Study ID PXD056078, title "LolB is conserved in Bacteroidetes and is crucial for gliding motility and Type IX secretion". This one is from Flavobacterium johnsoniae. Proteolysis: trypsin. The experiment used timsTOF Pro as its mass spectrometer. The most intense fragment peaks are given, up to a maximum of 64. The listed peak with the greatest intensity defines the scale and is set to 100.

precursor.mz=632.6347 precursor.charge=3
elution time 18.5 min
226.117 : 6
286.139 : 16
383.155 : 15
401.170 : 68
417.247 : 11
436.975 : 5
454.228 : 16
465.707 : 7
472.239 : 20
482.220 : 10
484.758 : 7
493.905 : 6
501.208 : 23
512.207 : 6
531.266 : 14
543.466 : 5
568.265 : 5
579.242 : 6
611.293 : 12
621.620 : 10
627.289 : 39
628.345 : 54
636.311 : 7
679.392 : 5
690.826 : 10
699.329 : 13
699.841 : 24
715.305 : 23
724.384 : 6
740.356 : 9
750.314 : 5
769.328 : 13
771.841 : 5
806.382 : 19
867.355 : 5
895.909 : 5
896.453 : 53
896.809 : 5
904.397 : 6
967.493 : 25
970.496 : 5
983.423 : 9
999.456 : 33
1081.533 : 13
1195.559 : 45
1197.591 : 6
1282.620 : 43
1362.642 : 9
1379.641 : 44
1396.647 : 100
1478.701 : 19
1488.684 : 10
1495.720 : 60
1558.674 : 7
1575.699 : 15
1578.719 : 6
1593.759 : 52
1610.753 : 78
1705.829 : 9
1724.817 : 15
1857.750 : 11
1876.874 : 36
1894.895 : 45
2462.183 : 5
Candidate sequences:
  DGLDVNSNNAAT(-18.01)NPNGVNK (0.80)
Interpreted peaks: 417.247 y(4), 628.345 y(6), 896.453 y(9), 967.493 y(10), 1081.533 y(11), 1195.559 y(12), 1282.620 y(13), 1396.647 y(14), 1495.720 y(15), 1610.753 y(16), 286.139 b(3), 401.170 b(4), 1379.641 y(14)-NH3, 1478.701 y(15)-NH3, 1705.829 y(17)-H2O, 383.155 b(4)-H2O, 482.220 b(5)-H2O, 983.423 b(10)-NH3, 226.117 internal-AAT(-18.01)